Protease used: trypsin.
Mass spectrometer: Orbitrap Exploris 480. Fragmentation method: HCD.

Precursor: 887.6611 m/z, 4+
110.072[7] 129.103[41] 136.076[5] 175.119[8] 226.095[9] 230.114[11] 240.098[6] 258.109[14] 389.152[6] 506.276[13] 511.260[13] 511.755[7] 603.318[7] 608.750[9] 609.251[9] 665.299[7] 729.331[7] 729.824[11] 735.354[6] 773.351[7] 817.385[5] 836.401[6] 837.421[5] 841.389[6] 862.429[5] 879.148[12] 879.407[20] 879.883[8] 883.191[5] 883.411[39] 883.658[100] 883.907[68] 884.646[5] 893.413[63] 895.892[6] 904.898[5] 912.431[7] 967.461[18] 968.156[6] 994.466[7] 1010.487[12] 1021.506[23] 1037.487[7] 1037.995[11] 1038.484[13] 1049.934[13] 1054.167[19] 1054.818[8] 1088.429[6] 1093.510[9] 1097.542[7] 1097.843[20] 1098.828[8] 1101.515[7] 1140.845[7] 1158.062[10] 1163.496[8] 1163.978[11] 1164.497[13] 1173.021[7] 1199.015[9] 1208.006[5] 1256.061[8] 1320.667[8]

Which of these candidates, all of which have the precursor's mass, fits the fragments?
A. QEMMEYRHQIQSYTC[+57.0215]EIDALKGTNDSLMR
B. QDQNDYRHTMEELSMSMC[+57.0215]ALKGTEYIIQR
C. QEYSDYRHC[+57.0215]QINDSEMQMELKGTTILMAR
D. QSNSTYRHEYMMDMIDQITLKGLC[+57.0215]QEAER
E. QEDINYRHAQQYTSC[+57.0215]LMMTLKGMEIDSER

Candidate A: QEMMEYRHQIQSYTC[+57.0215]EIDALKGTNDSLMR. Matches (b and y ions) = 15 for A, 1 for B, 2 for C, 3 for D and 2 for E.

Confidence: 0.99
Annotation: 110.072 -> H immonium; 136.076 -> Y immonium; 175.119 -> y1; 230.114 -> a2; 240.098 -> b2-H2O; 258.109 -> b2; 389.152 -> b3; 506.276 -> y4; 511.260 -> y9++; 603.318 -> y11++; 608.750 -> b9-NH3++; 609.251 -> b9-NH3++ 13C; 665.299 -> b10-NH3++; 729.331 -> b11-NH3++; 735.354 -> y6; 836.401 -> y7; 883.411 -> p-NH3++++; 883.658 -> p-NH3++++ 13C; 883.907 -> p-NH3++++ 13C2; 893.413 -> y8; 904.898 -> b14-NH3++; 912.431 -> y16++; 1021.506 -> y9; 1037.487 -> y18++; 1037.995 -> y18++ 13C; 1088.429 -> b8-NH3; 1101.515 -> y19++; 1158.062 -> y20++; 1163.496 -> b18-NH3++; 1199.015 -> b19-NH3++; 1320.667 -> y12